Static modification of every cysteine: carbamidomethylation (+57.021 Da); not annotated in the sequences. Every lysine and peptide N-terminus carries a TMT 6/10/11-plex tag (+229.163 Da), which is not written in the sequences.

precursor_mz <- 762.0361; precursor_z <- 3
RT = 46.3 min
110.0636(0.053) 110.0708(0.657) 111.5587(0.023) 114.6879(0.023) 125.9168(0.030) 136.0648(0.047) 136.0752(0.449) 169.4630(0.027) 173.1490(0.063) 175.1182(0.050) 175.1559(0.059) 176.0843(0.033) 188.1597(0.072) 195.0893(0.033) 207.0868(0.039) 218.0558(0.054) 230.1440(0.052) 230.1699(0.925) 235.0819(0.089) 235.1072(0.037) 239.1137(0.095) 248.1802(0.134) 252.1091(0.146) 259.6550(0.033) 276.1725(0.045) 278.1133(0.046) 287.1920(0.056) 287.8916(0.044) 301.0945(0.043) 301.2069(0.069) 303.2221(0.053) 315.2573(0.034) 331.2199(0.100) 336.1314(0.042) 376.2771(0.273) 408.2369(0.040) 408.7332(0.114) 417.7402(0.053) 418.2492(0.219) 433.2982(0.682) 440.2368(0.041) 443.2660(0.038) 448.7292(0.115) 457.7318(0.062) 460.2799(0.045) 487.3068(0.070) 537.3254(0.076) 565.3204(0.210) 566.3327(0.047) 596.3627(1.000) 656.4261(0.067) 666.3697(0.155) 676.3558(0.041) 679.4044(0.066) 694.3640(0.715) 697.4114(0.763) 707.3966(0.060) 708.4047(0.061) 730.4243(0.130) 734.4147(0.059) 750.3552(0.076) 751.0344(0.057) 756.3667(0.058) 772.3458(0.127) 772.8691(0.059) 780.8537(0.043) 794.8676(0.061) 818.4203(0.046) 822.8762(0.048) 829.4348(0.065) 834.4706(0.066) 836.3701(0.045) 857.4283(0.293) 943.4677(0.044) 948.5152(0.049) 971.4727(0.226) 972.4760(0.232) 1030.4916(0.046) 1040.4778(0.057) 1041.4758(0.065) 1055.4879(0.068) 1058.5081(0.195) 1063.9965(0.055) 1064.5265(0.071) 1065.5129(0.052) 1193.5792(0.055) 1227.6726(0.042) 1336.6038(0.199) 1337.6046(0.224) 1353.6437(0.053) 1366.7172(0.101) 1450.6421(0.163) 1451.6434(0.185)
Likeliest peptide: TSFEYNSYDNHTYGK
ID confidence: 0.99
Modifications: only the fixed ones
Molecular formula: C97[13C]8H148N22[15N]2O33
Precursor error: +0.7 ppm
Explained intensity: 73%
Order not fixed by the main ion series: Y8-D9
Identified fragments:
596.3627  y3
230.1699  whole tag
697.4114  y4
694.3640  b4
433.2982  y2
110.0708  immonium H
136.0752  immonium Y
857.4283  b5
376.2771  y1
972.4760  b6 isotope
971.4727  b6
1337.6046  b9 isotope
418.2492  b2
565.3204  b3
1336.6038  b9
1058.5081  b7
1451.6434  b10 isotope
1450.6421  b10
666.3697  a4
252.1091  int. NH
408.7332  y5-18^2
331.2199  b1
239.1137  int. HT
537.3254  a3
834.4706  y5
679.4044  y4-18
1041.4758  b7-17
829.4348  a5
756.3667  prec-17^3
417.7402  y5^2
303.2221  a1
948.5152  y6
278.1133  int. YN
836.3701  b12-17^2
676.3558  b4-18
235.1072  int. SF

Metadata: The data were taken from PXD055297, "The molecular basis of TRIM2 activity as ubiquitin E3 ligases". Species in the dataset: Homo sapiens and Mus musculus. Conditions of this sample: method: TMT isobaric labelling, high pH reversed-phase fractionation, nanoLC-MS/MS DDA; fraction: fraction 11. Proteins were digested with trypsin. Fragmentation technique: HCD.